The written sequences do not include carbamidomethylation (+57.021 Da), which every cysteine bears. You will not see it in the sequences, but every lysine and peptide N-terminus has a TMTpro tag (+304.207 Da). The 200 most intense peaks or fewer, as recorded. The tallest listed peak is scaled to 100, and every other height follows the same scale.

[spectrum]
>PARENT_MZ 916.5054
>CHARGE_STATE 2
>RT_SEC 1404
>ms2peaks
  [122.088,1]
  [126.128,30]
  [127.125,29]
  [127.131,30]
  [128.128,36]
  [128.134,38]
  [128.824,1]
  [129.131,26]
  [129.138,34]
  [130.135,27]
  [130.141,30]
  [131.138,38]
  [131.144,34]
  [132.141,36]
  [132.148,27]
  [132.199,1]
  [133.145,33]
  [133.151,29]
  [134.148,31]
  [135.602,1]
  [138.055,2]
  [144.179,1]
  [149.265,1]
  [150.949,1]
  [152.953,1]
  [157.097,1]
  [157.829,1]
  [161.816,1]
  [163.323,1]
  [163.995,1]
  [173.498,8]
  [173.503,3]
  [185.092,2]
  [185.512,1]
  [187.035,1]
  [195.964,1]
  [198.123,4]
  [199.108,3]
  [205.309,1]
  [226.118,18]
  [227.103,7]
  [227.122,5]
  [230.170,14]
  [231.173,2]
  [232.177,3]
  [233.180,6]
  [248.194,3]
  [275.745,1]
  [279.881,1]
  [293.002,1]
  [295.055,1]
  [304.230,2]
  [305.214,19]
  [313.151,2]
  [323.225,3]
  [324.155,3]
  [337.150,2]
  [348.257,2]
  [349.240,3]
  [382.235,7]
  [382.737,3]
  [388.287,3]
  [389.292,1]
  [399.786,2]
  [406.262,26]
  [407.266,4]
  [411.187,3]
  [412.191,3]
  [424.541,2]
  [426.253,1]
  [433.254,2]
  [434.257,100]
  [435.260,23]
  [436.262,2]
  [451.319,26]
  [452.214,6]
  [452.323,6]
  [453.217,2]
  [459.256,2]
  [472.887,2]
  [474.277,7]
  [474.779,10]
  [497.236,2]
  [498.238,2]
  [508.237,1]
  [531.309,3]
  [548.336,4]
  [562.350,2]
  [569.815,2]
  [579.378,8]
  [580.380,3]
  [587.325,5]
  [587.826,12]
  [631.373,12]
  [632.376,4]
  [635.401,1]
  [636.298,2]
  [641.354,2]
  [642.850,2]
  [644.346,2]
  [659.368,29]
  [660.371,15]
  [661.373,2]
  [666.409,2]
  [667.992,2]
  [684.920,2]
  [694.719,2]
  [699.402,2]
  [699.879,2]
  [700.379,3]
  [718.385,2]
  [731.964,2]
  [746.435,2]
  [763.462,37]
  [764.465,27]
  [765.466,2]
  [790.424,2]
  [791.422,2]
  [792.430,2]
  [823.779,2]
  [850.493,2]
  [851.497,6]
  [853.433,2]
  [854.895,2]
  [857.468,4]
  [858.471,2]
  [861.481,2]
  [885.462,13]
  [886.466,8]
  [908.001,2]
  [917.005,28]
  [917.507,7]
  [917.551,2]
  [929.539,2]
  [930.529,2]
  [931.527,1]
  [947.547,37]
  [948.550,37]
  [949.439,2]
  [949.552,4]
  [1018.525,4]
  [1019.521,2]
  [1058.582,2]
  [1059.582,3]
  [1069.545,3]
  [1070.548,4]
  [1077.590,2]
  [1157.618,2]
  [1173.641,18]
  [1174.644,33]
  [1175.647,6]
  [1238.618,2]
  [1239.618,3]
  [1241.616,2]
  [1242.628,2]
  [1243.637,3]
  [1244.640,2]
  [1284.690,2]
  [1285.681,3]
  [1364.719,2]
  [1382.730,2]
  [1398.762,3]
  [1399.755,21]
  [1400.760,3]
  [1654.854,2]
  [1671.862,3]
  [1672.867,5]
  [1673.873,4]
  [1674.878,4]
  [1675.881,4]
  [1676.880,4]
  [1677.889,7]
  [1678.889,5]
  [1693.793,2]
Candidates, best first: {"EPQPEPSPSQK": "almost certain"}
Mods: only the fixed ones
Precursor error: -0.6 ppm
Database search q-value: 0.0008
Precursor neutral mass: 1830.996 Da
Order not fixed by the main ion series: P4-E5
Ion assignments:
451.32 y1
579.38 y2
666.41 y3
763.46 y4
850.49 y5
947.55 y6
474.28 y6(2+)
1173.64 y8
587.33 y8(2+)
1398.76 y10
699.88 y10(2+)
434.26 b1
531.31 b2
659.37 b3
885.46 b5
1069.55 b7
562.35 y2-17
746.44 y4-17
929.54 y6-18
930.53 y6-17
1058.58 y7-18
641.35 b3-18
406.26 a1
631.37 a3
857.47 a5
157.10 int PS-28
185.09 int PS
198.12 int PQ-28
199.11 int PE-28
226.12 int PQ
227.10 int PE
313.15 int PSQ
324.16 int PEP
411.19 int PEPS
452.21 int PQPE
497.24 int PSPSQ
508.24 int PEPSP
636.30 int PQPEPS
305.21 whole tag
126.13 tag reporter
127.13 tag reporter
127.13 tag reporter
128.13 tag reporter
128.13 tag reporter
129.13 tag reporter
129.14 tag reporter
130.14 tag reporter
130.14 tag reporter
131.14 tag reporter
131.14 tag reporter
132.14 tag reporter
132.15 tag reporter
133.15 tag reporter
133.15 tag reporter
134.15 tag reporter
227.12 int PQ M+1
407.27 a1 M+1
435.26 b1 M+1
436.26 b1 M+2
452.32 y1 M+1
453.22 int PQPE M+1
580.38 y2 M+1
632.38 a3 M+1
660.37 b3 M+1
661.37 b3 M+2
764.47 y4 M+1
765.47 y4 M+2
858.47 a5 M+1
886.47 b5 M+1
931.53 y6-17 M+1
948.55 y6 M+1
949.55 y6 M+2

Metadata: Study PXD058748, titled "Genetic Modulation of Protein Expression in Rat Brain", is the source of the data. Derived from Rattus norvegicus. Sample conditions: material: whole brain. The protease used was trypsin. Spectra were recorded on Orbitrap Fusion using HCD fragmentation.